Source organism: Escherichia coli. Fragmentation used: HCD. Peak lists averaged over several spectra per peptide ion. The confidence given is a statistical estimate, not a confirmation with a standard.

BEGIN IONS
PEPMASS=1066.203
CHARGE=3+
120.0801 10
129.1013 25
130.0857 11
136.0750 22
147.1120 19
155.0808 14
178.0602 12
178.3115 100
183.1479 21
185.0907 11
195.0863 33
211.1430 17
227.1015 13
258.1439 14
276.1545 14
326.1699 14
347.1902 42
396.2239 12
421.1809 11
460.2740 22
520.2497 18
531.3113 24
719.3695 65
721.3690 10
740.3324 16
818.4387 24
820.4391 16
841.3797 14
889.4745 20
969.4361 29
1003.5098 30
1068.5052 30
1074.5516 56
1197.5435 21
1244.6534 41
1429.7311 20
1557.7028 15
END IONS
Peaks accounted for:
129.1013  y1-18
130.0857  y1-17
136.0750  immonium Y
147.1120  y1
155.0808  int GP
183.1479  int PL-28
195.0863  b2
211.1430  int PL
227.1015  int PE
258.1439  y2-18
276.1545  y2
326.1699  int PEV
347.1902  y3
396.2239  int PLGQ
421.1809  b4
460.2740  y4
520.2497  b5
531.3113  y5
719.3695  y7
740.3324  b7
818.4387  y8
820.4391  y17^2+
841.3797  b8
889.4745  y9
969.4361  b10
1003.5098  y10
1068.5052  b11
1074.5516  y11
1197.5435  b12
1244.6534  y13
1429.7311  y15
1557.7028  b16
Potential peptides:
1) GHPEVGYTAGVETTTGPLGQGIANAVGMAIAEK: 99%
Molecular formula: C138H222N38O47S; Calculated monoisotopic mass: 3195.5870 Da; Share of listed intensity explained: 84%; Bonds covered: 21 of 32; Order not shown by the fragments: G1-H2, P3-E4, G6-Y7, A9-G10, T13-G16, P17-L18, G19-Q20, G21-I22, G27-M28